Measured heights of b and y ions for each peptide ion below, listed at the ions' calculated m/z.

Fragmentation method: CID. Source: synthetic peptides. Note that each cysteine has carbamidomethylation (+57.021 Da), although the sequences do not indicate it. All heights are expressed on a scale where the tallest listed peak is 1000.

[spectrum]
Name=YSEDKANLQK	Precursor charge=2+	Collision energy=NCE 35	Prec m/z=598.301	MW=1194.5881
	peak_mz:251.10, rel_int:194, annotation:b2
	peak_mz:275.17, rel_int:75, annotation:y2
	peak_mz:312.14, rel_int:2, annotation:b5²⁺
	peak_mz:380.15, rel_int:46, annotation:b3
	peak_mz:388.26, rel_int:137, annotation:y3
	peak_mz:408.73, rel_int:94, annotation:y7²⁺
	peak_mz:461.22, rel_int:139, annotation:b8²⁺
	peak_mz:473.25, rel_int:369, annotation:y8²⁺
	peak_mz:495.17, rel_int:393, annotation:b4
	peak_mz:502.30, rel_int:250, annotation:y4
	peak_mz:516.77, rel_int:1000, annotation:y9²⁺
	peak_mz:525.25, rel_int:111, annotation:b9²⁺
	peak_mz:573.34, rel_int:690, annotation:y5
	peak_mz:623.27, rel_int:84, annotation:b5
	peak_mz:694.30, rel_int:143, annotation:b6
	peak_mz:701.43, rel_int:632, annotation:y6
	peak_mz:808.35, rel_int:170, annotation:b7
	peak_mz:816.46, rel_int:659, annotation:y7
	peak_mz:921.43, rel_int:357, annotation:b8
	peak_mz:945.50, rel_int:361, annotation:y8
	peak_mz:1032.53, rel_int:409, annotation:y9
	peak_mz:1049.49, rel_int:510, annotation:b9

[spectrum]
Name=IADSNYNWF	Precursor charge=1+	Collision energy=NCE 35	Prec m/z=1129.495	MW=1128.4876
	peak_mz:352.17, rel_int:14, annotation:y2
	peak_mz:466.21, rel_int:27, annotation:y3
	peak_mz:501.23, rel_int:13, annotation:b5
	peak_mz:629.27, rel_int:63, annotation:y4
	peak_mz:664.29, rel_int:186, annotation:b6
	peak_mz:743.31, rel_int:96, annotation:y5
	peak_mz:778.34, rel_int:192, annotation:b7
	peak_mz:830.35, rel_int:26, annotation:y6
	peak_mz:945.37, rel_int:23, annotation:y7
	peak_mz:964.42, rel_int:1000, annotation:b8
	peak_mz:1016.41, rel_int:16, annotation:y8

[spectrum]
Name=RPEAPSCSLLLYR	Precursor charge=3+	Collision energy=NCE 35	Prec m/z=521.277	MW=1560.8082
	peak_mz:175.12, rel_int:27, annotation:y1
	peak_mz:226.14, rel_int:8, annotation:y3²⁺
	peak_mz:254.16, rel_int:5, annotation:b2
	peak_mz:276.15, rel_int:15, annotation:b5²⁺
	peak_mz:282.68, rel_int:29, annotation:y4²⁺
	peak_mz:319.67, rel_int:18, annotation:b6²⁺
	peak_mz:338.18, rel_int:323, annotation:y2
	peak_mz:339.22, rel_int:72, annotation:y5²⁺
	peak_mz:382.74, rel_int:45, annotation:y6²⁺
	peak_mz:383.20, rel_int:45, annotation:b3
	peak_mz:399.68, rel_int:83, annotation:b7²⁺
	peak_mz:443.20, rel_int:130, annotation:b8²⁺
	peak_mz:451.27, rel_int:526, annotation:y3
	peak_mz:454.24, rel_int:43, annotation:b4
	peak_mz:462.75, rel_int:56, annotation:y7²⁺
	peak_mz:499.74, rel_int:1000, annotation:b9²⁺
	peak_mz:506.27, rel_int:30, annotation:y8²⁺
	peak_mz:551.29, rel_int:2, annotation:b5
	peak_mz:554.79, rel_int:34, annotation:y9²⁺
	peak_mz:556.28, rel_int:763, annotation:b10²⁺
	peak_mz:564.35, rel_int:700, annotation:y4
	peak_mz:590.31, rel_int:5, annotation:y10²⁺
	peak_mz:612.82, rel_int:336, annotation:b11²⁺
	peak_mz:638.33, rel_int:27, annotation:b6
	peak_mz:654.83, rel_int:7, annotation:y11²⁺
	peak_mz:677.43, rel_int:83, annotation:y5
	peak_mz:694.36, rel_int:77, annotation:b12²⁺
	peak_mz:703.36, rel_int:6, annotation:y12²⁺
	peak_mz:764.47, rel_int:102, annotation:y6
	peak_mz:798.36, rel_int:32, annotation:b7
	peak_mz:885.39, rel_int:35, annotation:b8
	peak_mz:924.50, rel_int:6, annotation:y7
	peak_mz:998.47, rel_int:33, annotation:b9
	peak_mz:1011.53, rel_int:3, annotation:y8
	peak_mz:1111.56, rel_int:4, annotation:b10

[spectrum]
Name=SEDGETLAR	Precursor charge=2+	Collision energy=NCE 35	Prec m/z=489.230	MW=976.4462
	peak_mz:175.12, rel_int:42, annotation:y1
	peak_mz:217.08, rel_int:333, annotation:b2
	peak_mz:246.16, rel_int:111, annotation:y2
	peak_mz:295.17, rel_int:1, annotation:y5²⁺
	peak_mz:323.68, rel_int:4, annotation:y6²⁺
	peak_mz:332.11, rel_int:146, annotation:b3
	peak_mz:359.24, rel_int:89, annotation:y3
	peak_mz:381.19, rel_int:19, annotation:y7²⁺
	peak_mz:389.13, rel_int:32, annotation:b4
	peak_mz:445.71, rel_int:16, annotation:y8²⁺
	peak_mz:460.29, rel_int:312, annotation:y4
	peak_mz:518.17, rel_int:91, annotation:b5
	peak_mz:589.33, rel_int:62, annotation:y5
	peak_mz:619.22, rel_int:36, annotation:b6
	peak_mz:646.35, rel_int:240, annotation:y6
	peak_mz:732.30, rel_int:55, annotation:b7
	peak_mz:761.38, rel_int:1000, annotation:y7
	peak_mz:803.34, rel_int:27, annotation:b8
	peak_mz:890.42, rel_int:1, annotation:y8

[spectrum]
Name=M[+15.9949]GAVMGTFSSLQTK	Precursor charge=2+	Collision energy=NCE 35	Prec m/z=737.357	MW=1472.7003
	peak_mz:205.06, rel_int:1, annotation:b2
	peak_mz:248.16, rel_int:81, annotation:y2
	peak_mz:276.10, rel_int:193, annotation:b3
	peak_mz:375.17, rel_int:194, annotation:b4
	peak_mz:376.22, rel_int:72, annotation:y3
	peak_mz:456.25, rel_int:14, annotation:y8²⁺
	peak_mz:489.30, rel_int:73, annotation:y4
	peak_mz:506.21, rel_int:238, annotation:b5
	peak_mz:550.28, rel_int:13, annotation:y10²⁺
	peak_mz:563.23, rel_int:51, annotation:b6
	peak_mz:576.34, rel_int:116, annotation:y5
	peak_mz:635.33, rel_int:28, annotation:y12²⁺
	peak_mz:663.37, rel_int:225, annotation:y6
	peak_mz:663.84, rel_int:225, annotation:y13²⁺
	peak_mz:664.28, rel_int:116, annotation:b7
	peak_mz:810.44, rel_int:219, annotation:y7
	peak_mz:811.35, rel_int:119, annotation:b8
	peak_mz:898.38, rel_int:50, annotation:b9
	peak_mz:911.48, rel_int:146, annotation:y8
	peak_mz:968.50, rel_int:1000, annotation:y9
	peak_mz:985.41, rel_int:21, annotation:b10
	peak_mz:1098.50, rel_int:48, annotation:b11
	peak_mz:1099.55, rel_int:938, annotation:y10
	peak_mz:1198.61, rel_int:468, annotation:y11
	peak_mz:1226.55, rel_int:70, annotation:b12
	peak_mz:1269.65, rel_int:26, annotation:y12
	peak_mz:1326.67, rel_int:18, annotation:y13
	peak_mz:1327.60, rel_int:44, annotation:b13

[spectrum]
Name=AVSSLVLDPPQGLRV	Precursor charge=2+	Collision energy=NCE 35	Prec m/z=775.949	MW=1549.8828
	peak_mz:258.14, rel_int:5, annotation:b3
	peak_mz:274.19, rel_int:70, annotation:y2
	peak_mz:345.18, rel_int:7, annotation:b4
	peak_mz:383.73, rel_int:8, annotation:y7²⁺
	peak_mz:387.27, rel_int:21, annotation:y3
	peak_mz:441.25, rel_int:27, annotation:y8²⁺
	peak_mz:444.29, rel_int:49, annotation:y4
	peak_mz:458.26, rel_int:89, annotation:b5
	peak_mz:497.79, rel_int:2, annotation:y9²⁺
	peak_mz:547.32, rel_int:7, annotation:y10²⁺
	peak_mz:557.33, rel_int:191, annotation:b6
	peak_mz:572.35, rel_int:21, annotation:y5
	peak_mz:603.86, rel_int:2, annotation:y11²⁺
	peak_mz:647.38, rel_int:7, annotation:y12²⁺
	peak_mz:669.40, rel_int:52, annotation:y6
	peak_mz:670.41, rel_int:227, annotation:b7
	peak_mz:690.90, rel_int:29, annotation:y13²⁺
	peak_mz:717.41, rel_int:132, annotation:b14²⁺
	peak_mz:740.43, rel_int:14, annotation:y14²⁺
	peak_mz:766.46, rel_int:1000, annotation:y7
	peak_mz:785.44, rel_int:269, annotation:b8
	peak_mz:881.48, rel_int:447, annotation:y8
	peak_mz:882.49, rel_int:157, annotation:b9
	peak_mz:979.55, rel_int:8, annotation:b10
	peak_mz:994.57, rel_int:299, annotation:y9
	peak_mz:1093.64, rel_int:182, annotation:y10
	peak_mz:1107.60, rel_int:38, annotation:b11
	peak_mz:1164.63, rel_int:10, annotation:b12
	peak_mz:1206.72, rel_int:15, annotation:y11
	peak_mz:1277.71, rel_int:131, annotation:b13
	peak_mz:1293.75, rel_int:4, annotation:y12
	peak_mz:1380.78, rel_int:4, annotation:y13
	peak_mz:1433.81, rel_int:1, annotation:b14

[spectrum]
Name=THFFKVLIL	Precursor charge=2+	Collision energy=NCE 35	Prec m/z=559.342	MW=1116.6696
	peak_mz:239.11, rel_int:483, annotation:b2
	peak_mz:245.19, rel_int:94, annotation:y2
	peak_mz:267.13, rel_int:1, annotation:b4²⁺
	peak_mz:331.18, rel_int:6, annotation:b5²⁺
	peak_mz:358.27, rel_int:14, annotation:y3
	peak_mz:366.75, rel_int:5, annotation:y6²⁺
	peak_mz:380.71, rel_int:15, annotation:b6²⁺
	peak_mz:386.18, rel_int:258, annotation:b3
	peak_mz:437.25, rel_int:152, annotation:b7²⁺
	peak_mz:440.29, rel_int:3, annotation:y7²⁺
	peak_mz:457.34, rel_int:27, annotation:y4
	peak_mz:493.79, rel_int:1000, annotation:b8²⁺
	peak_mz:508.82, rel_int:167, annotation:y8²⁺
	peak_mz:533.25, rel_int:313, annotation:b4
	peak_mz:585.43, rel_int:48, annotation:y5
	peak_mz:661.35, rel_int:47, annotation:b5
	peak_mz:732.50, rel_int:223, annotation:y6
	peak_mz:760.41, rel_int:87, annotation:b6
	peak_mz:873.50, rel_int:243, annotation:b7
	peak_mz:879.57, rel_int:760, annotation:y7
	peak_mz:986.58, rel_int:76, annotation:b8
	peak_mz:1016.63, rel_int:1, annotation:y8

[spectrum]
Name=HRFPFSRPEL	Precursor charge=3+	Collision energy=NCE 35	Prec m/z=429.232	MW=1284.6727
	peak_mz:132.10, rel_int:59, annotation:y1
	peak_mz:147.59, rel_int:66, annotation:b2²⁺
	peak_mz:221.12, rel_int:180, annotation:b3²⁺
	peak_mz:261.14, rel_int:38, annotation:y2
	peak_mz:269.65, rel_int:263, annotation:b4²⁺
	peak_mz:294.17, rel_int:240, annotation:b2
	peak_mz:301.17, rel_int:6, annotation:y5²⁺
	peak_mz:343.18, rel_int:448, annotation:b5²⁺
	peak_mz:358.20, rel_int:143, annotation:y3
	peak_mz:374.70, rel_int:5, annotation:y6²⁺
	peak_mz:386.70, rel_int:70, annotation:b6²⁺
	peak_mz:423.23, rel_int:405, annotation:y7²⁺
	peak_mz:441.24, rel_int:190, annotation:b3
	peak_mz:464.75, rel_int:173, annotation:b7²⁺
	peak_mz:496.76, rel_int:71, annotation:y8²⁺
	peak_mz:513.28, rel_int:35, annotation:b8²⁺
	peak_mz:514.30, rel_int:129, annotation:y4
	peak_mz:538.29, rel_int:17, annotation:b4
	peak_mz:574.81, rel_int:506, annotation:y9²⁺
	peak_mz:577.80, rel_int:445, annotation:b9²⁺
	peak_mz:601.33, rel_int:1000, annotation:y5
	peak_mz:685.36, rel_int:23, annotation:b5
	peak_mz:748.40, rel_int:235, annotation:y6
	peak_mz:772.39, rel_int:4, annotation:b6
	peak_mz:845.45, rel_int:98, annotation:y7
	peak_mz:992.52, rel_int:29, annotation:y8

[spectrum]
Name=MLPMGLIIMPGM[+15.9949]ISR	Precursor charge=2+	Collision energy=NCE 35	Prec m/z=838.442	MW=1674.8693
	peak_mz:245.13, rel_int:5, annotation:b2
	peak_mz:262.15, rel_int:12, annotation:y2
	peak_mz:342.18, rel_int:7, annotation:b3
	peak_mz:375.24, rel_int:11, annotation:y3
	peak_mz:473.23, rel_int:10, annotation:b4
	peak_mz:517.28, rel_int:17, annotation:y9²⁺
	peak_mz:522.27, rel_int:8, annotation:y4
	peak_mz:530.25, rel_int:44, annotation:b5
	peak_mz:579.29, rel_int:27, annotation:y5
	peak_mz:643.33, rel_int:207, annotation:b6
	peak_mz:676.34, rel_int:707, annotation:y6
	peak_mz:716.38, rel_int:1000, annotation:y13²⁺
	peak_mz:756.41, rel_int:424, annotation:b7
	peak_mz:772.92, rel_int:115, annotation:y14²⁺
	peak_mz:807.39, rel_int:600, annotation:y7
	peak_mz:869.50, rel_int:382, annotation:b8
	peak_mz:920.47, rel_int:513, annotation:y8
	peak_mz:1000.54, rel_int:497, annotation:b9
	peak_mz:1033.55, rel_int:255, annotation:y9
	peak_mz:1097.59, rel_int:14, annotation:b10
	peak_mz:1146.64, rel_int:78, annotation:y10
	peak_mz:1154.61, rel_int:13, annotation:b11
	peak_mz:1203.66, rel_int:99, annotation:y11
	peak_mz:1301.65, rel_int:30, annotation:b12
	peak_mz:1334.70, rel_int:5, annotation:y12
	peak_mz:1414.73, rel_int:33, annotation:b13
	peak_mz:1431.75, rel_int:50, annotation:y13
	peak_mz:1501.76, rel_int:19, annotation:b14

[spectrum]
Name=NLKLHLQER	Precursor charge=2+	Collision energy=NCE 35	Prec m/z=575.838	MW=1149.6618
	peak_mz:175.12, rel_int:44, annotation:y1
	peak_mz:228.13, rel_int:74, annotation:b2
	peak_mz:235.16, rel_int:4, annotation:b4²⁺
	peak_mz:273.16, rel_int:2, annotation:y4²⁺
	peak_mz:304.16, rel_int:40, annotation:y2
	peak_mz:341.69, rel_int:40, annotation:y5²⁺
	peak_mz:356.23, rel_int:108, annotation:b3
	peak_mz:360.23, rel_int:10, annotation:b6²⁺
	peak_mz:398.23, rel_int:34, annotation:y6²⁺
	peak_mz:424.26, rel_int:12, annotation:b7²⁺
	peak_mz:432.22, rel_int:148, annotation:y3
	peak_mz:462.27, rel_int:725, annotation:y7²⁺
	peak_mz:469.31, rel_int:349, annotation:b4
	peak_mz:488.78, rel_int:36, annotation:b8²⁺
	peak_mz:518.82, rel_int:222, annotation:y8²⁺
	peak_mz:545.30, rel_int:420, annotation:y4
	peak_mz:606.37, rel_int:123, annotation:b5
	peak_mz:682.36, rel_int:998, annotation:y5
	peak_mz:719.46, rel_int:84, annotation:b6
	peak_mz:795.45, rel_int:1000, annotation:y6
	peak_mz:847.51, rel_int:44, annotation:b7
	peak_mz:923.54, rel_int:232, annotation:y7
	peak_mz:976.56, rel_int:86, annotation:b8
	peak_mz:1036.63, rel_int:3, annotation:y8

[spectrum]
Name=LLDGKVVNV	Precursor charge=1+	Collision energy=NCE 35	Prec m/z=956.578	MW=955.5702
	peak_mz:331.20, rel_int:7, annotation:y3
	peak_mz:342.20, rel_int:26, annotation:b3
	peak_mz:399.22, rel_int:33, annotation:b4
	peak_mz:430.27, rel_int:3, annotation:y4
	peak_mz:527.32, rel_int:299, annotation:b5
	peak_mz:558.36, rel_int:10, annotation:y5
	peak_mz:615.38, rel_int:166, annotation:y6
	peak_mz:626.39, rel_int:622, annotation:b6
	peak_mz:725.46, rel_int:968, annotation:b7
	peak_mz:730.41, rel_int:122, annotation:y7
	peak_mz:839.50, rel_int:1000, annotation:b8
	peak_mz:843.49, rel_int:13, annotation:y8

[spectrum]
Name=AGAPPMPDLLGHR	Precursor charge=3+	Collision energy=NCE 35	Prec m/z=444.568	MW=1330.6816
	peak_mz:129.07, rel_int:9, annotation:b2
	peak_mz:175.12, rel_int:3, annotation:y1
	peak_mz:185.10, rel_int:5, annotation:y3²⁺
	peak_mz:200.10, rel_int:74, annotation:b3
	peak_mz:241.65, rel_int:1, annotation:y4²⁺
	peak_mz:297.16, rel_int:9, annotation:b4
	peak_mz:298.19, rel_int:12, annotation:y5²⁺
	peak_mz:312.18, rel_int:4, annotation:y2
	peak_mz:369.20, rel_int:12, annotation:y3
	peak_mz:394.21, rel_int:1, annotation:b5
	peak_mz:404.23, rel_int:11, annotation:y7²⁺
	peak_mz:469.75, rel_int:4, annotation:y8²⁺
	peak_mz:482.28, rel_int:3, annotation:y4
	peak_mz:518.27, rel_int:70, annotation:y9²⁺
	peak_mz:525.25, rel_int:5, annotation:b6
	peak_mz:566.80, rel_int:1000, annotation:y10²⁺
	peak_mz:579.29, rel_int:2, annotation:b12²⁺
	peak_mz:595.37, rel_int:3, annotation:y5
	peak_mz:602.32, rel_int:104, annotation:y11²⁺
	peak_mz:622.30, rel_int:1, annotation:b7
	peak_mz:630.83, rel_int:104, annotation:y12²⁺
	peak_mz:710.39, rel_int:1, annotation:y6
	peak_mz:737.33, rel_int:2, annotation:b8
	peak_mz:807.45, rel_int:2, annotation:y7
	peak_mz:850.41, rel_int:2, annotation:b9
	peak_mz:938.49, rel_int:1, annotation:y8
	peak_mz:963.50, rel_int:1, annotation:b10
	peak_mz:1035.54, rel_int:1, annotation:y9

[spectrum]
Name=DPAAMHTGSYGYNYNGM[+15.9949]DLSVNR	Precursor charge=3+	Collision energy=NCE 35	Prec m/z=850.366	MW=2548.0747
	peak_mz:238.13, rel_int:4, annotation:y4²⁺
	peak_mz:284.12, rel_int:31, annotation:b3
	peak_mz:289.16, rel_int:145, annotation:y2
	peak_mz:312.13, rel_int:6, annotation:b6²⁺
	peak_mz:352.19, rel_int:5, annotation:y6²⁺
	peak_mz:355.16, rel_int:55, annotation:b4
	peak_mz:362.66, rel_int:7, annotation:b7²⁺
	peak_mz:388.23, rel_int:210, annotation:y3
	peak_mz:391.17, rel_int:25, annotation:b8²⁺
	peak_mz:425.71, rel_int:43, annotation:y7²⁺
	peak_mz:454.22, rel_int:39, annotation:y8²⁺
	peak_mz:475.26, rel_int:765, annotation:y4
	peak_mz:486.20, rel_int:51, annotation:b5
	peak_mz:511.24, rel_int:99, annotation:y9²⁺
	peak_mz:516.22, rel_int:39, annotation:b10²⁺
	peak_mz:544.73, rel_int:81, annotation:b11²⁺
	peak_mz:588.35, rel_int:228, annotation:y5
	peak_mz:592.77, rel_int:148, annotation:y10²⁺
	peak_mz:623.26, rel_int:71, annotation:b6
	peak_mz:626.26, rel_int:170, annotation:b12²⁺
	peak_mz:649.79, rel_int:176, annotation:y11²⁺
	peak_mz:683.28, rel_int:420, annotation:b13²⁺
	peak_mz:703.37, rel_int:328, annotation:y6
	peak_mz:724.31, rel_int:82, annotation:b7
	peak_mz:731.33, rel_int:125, annotation:y12²⁺
	peak_mz:759.84, rel_int:193, annotation:y13²⁺
	peak_mz:764.81, rel_int:1000, annotation:b14²⁺
	peak_mz:781.33, rel_int:54, annotation:b8
	peak_mz:821.83, rel_int:606, annotation:b15²⁺
	peak_mz:841.37, rel_int:728, annotation:y14²⁺
	peak_mz:868.36, rel_int:91, annotation:b9
	peak_mz:884.88, rel_int:57, annotation:y15²⁺
	peak_mz:907.43, rel_int:523, annotation:y8
	peak_mz:913.39, rel_int:49, annotation:y16²⁺
	peak_mz:923.86, rel_int:205, annotation:b17²⁺
	peak_mz:963.92, rel_int:94, annotation:y17²⁺
	peak_mz:981.38, rel_int:334, annotation:b18²⁺
	peak_mz:1021.47, rel_int:644, annotation:y9
	peak_mz:1031.43, rel_int:234, annotation:b10
	peak_mz:1032.45, rel_int:134, annotation:y18²⁺
	peak_mz:1037.92, rel_int:715, annotation:b19²⁺
	peak_mz:1081.43, rel_int:304, annotation:b20²⁺
	peak_mz:1088.45, rel_int:198, annotation:b11
	peak_mz:1097.97, rel_int:58, annotation:y19²⁺
	peak_mz:1130.97, rel_int:339, annotation:b21²⁺
	peak_mz:1184.54, rel_int:219, annotation:y10
	peak_mz:1187.99, rel_int:153, annotation:b22²⁺
	peak_mz:1217.53, rel_int:22, annotation:y22²⁺
	peak_mz:1251.51, rel_int:283, annotation:b12
	peak_mz:1298.58, rel_int:123, annotation:y11
	peak_mz:1365.55, rel_int:185, annotation:b13
	peak_mz:1461.64, rel_int:4, annotation:y12
	peak_mz:1518.66, rel_int:6, annotation:y13
	peak_mz:1528.62, rel_int:82, annotation:b14
	peak_mz:1642.66, rel_int:12, annotation:b15
	peak_mz:1699.68, rel_int:6, annotation:b16

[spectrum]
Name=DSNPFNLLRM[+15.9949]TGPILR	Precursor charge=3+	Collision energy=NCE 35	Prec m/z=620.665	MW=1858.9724
	peak_mz:175.12, rel_int:3, annotation:y1
	peak_mz:201.15, rel_int:2, annotation:y3²⁺
	peak_mz:203.07, rel_int:11, annotation:b2
	peak_mz:249.67, rel_int:17, annotation:y4²⁺
	peak_mz:278.18, rel_int:2, annotation:y5²⁺
	peak_mz:288.20, rel_int:8, annotation:y2
	peak_mz:317.11, rel_int:22, annotation:b3
	peak_mz:401.29, rel_int:5, annotation:y3
	peak_mz:402.23, rel_int:6, annotation:y7²⁺
	peak_mz:414.16, rel_int:8, annotation:b4
	peak_mz:480.28, rel_int:98, annotation:y8²⁺
	peak_mz:498.34, rel_int:261, annotation:y4
	peak_mz:529.27, rel_int:86, annotation:b9²⁺
	peak_mz:536.82, rel_int:104, annotation:y9²⁺
	peak_mz:555.36, rel_int:121, annotation:y5
	peak_mz:561.23, rel_int:10, annotation:b5
	peak_mz:593.36, rel_int:76, annotation:y10²⁺
	peak_mz:650.38, rel_int:53, annotation:y11²⁺
	peak_mz:653.32, rel_int:86, annotation:b11²⁺
	peak_mz:656.41, rel_int:17, annotation:y6
	peak_mz:675.27, rel_int:11, annotation:b6
	peak_mz:681.83, rel_int:84, annotation:b12²⁺
	peak_mz:723.92, rel_int:68, annotation:y12²⁺
	peak_mz:772.44, rel_int:1000, annotation:y13²⁺
	peak_mz:786.90, rel_int:8, annotation:b14²⁺
	peak_mz:788.36, rel_int:21, annotation:b7
	peak_mz:803.44, rel_int:63, annotation:y7
	peak_mz:829.46, rel_int:199, annotation:y14²⁺
	peak_mz:843.44, rel_int:14, annotation:b15²⁺
	peak_mz:901.44, rel_int:18, annotation:b8
	peak_mz:959.55, rel_int:1, annotation:y8
	peak_mz:1057.54, rel_int:5, annotation:b9
	peak_mz:1072.63, rel_int:1, annotation:y9
	peak_mz:1185.71, rel_int:1, annotation:y10
	peak_mz:1204.58, rel_int:1, annotation:b10
	peak_mz:1305.63, rel_int:1, annotation:b11
	peak_mz:1362.65, rel_int:2, annotation:b12